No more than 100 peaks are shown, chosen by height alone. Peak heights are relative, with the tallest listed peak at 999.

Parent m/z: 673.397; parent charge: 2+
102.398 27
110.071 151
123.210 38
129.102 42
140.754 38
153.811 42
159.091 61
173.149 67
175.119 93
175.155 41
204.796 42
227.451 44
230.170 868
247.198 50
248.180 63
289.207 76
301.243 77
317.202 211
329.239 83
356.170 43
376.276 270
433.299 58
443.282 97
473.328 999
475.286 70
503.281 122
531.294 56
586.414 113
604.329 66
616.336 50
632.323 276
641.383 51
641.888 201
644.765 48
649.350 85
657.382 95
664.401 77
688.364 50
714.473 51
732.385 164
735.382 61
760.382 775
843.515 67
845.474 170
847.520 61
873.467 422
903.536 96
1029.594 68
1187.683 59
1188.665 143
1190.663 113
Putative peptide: [TMT6plex]-SWEQIPK[TMT6plex] [99%]
PTMs: a TMT 6/10/11-plex tag on the N-terminus and a TMT 6/10/11-plex tag on K7 | Elemental formula: C57[13C]8H102N12[15N]2O16 | Cleavages seen: 6 of 6 | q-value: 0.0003 | Source protein: Transmembrane protein 214 (TMEM214, A0A8C0MD42) | Location: 422-428 | Observed mass: 1344.779 Da | Residues whose order the peaks leave open: none
What each peak is: y2 = 473.33; cleaved tag = 230.17; b4 = 760.38; b5 = 873.47; b3 = 632.32; y1 = 376.28; b1 = 317.20; a5 = 845.47; a4 = 732.39; b2 = 503.28; y3 = 586.41; a1 = 289.21; a2 = 475.29; y6 = 1029.59; y5 = 843.52; a3 = 604.33; W immonium = 159.09; y4 = 714.47

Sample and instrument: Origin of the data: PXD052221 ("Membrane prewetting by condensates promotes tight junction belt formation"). The sample comes from Canis lupus familiaris. Recorded for this sample: strain: MDCK-II. Proteolysis: trypsin. Measured on Orbitrap Fusion Lumos.